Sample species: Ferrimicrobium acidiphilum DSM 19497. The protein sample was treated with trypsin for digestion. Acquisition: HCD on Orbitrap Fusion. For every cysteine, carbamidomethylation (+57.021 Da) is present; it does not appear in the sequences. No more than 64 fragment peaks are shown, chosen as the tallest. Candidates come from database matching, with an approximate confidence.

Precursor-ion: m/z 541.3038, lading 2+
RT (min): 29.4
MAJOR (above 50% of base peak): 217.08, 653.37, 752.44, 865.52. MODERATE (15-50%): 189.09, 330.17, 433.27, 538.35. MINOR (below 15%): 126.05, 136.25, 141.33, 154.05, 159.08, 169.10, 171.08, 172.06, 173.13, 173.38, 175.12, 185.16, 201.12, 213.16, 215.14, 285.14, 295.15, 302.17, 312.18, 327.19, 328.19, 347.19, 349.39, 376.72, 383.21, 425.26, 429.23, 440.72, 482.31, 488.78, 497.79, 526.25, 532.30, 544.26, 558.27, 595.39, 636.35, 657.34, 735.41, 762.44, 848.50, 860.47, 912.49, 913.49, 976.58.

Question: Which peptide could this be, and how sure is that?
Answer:
#1 SELVDLIHR (99%)

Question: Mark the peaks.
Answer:
ion	m/z
y1	175.12
int LV-CO	185.16
a2	189.09
int LV	213.16
b2	217.08
y2-NH3	295.15
a3	302.17
y2	312.18
y5++	327.19
int LVD	328.19
b3	330.17
y6++	376.72
y3	425.26
b4	429.23
y7++	433.27
y8-H2O++	488.78
y8++	497.79
b5-H2O	526.25
prec-H2O++	532.30
y4	538.35
b5	544.26
y5-NH3	636.35
y5	653.37
b6	657.34
y6-NH3	735.41
y6	752.44
y7-NH3	848.50
y7	865.52